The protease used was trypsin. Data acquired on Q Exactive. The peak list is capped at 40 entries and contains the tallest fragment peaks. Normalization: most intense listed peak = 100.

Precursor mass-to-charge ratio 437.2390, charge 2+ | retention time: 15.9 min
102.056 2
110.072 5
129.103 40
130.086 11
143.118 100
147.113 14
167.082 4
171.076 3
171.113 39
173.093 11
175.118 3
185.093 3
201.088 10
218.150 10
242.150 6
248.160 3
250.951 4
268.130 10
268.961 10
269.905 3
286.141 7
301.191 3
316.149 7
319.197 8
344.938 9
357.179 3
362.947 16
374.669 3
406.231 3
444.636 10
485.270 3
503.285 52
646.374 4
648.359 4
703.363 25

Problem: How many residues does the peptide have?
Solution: It has 9 residues.

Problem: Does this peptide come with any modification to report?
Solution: No, none.

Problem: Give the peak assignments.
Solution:
| m/z | ion |
|---|---|
| 147.113 | y_1 |
| 218.150 | y_2 |
| 319.197 | y_3 |
| 406.231 | y_4 |
| 503.285 | y_5 |
| 703.363 | y_7 |
| 171.113 | b_2 |
| 242.150 | b_3 |
| 129.103 | y_1-H2O |
| 130.086 | y_1-NH3 |
| 301.191 | y_3-H2O |
| 485.270 | y_5-H2O |
| 143.118 | a_2 |
| 167.082 | PS-H2O internal |
| 173.093 | TA internal |
| 185.093 | PS internal |
| 201.088 | AE internal |
| 268.130 | PST-H2O internal |
| 286.141 | PST internal |
| 357.179 | PSTA internal |
| 102.056 | imm E |

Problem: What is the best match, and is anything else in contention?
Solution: AVAEPSTAK, secure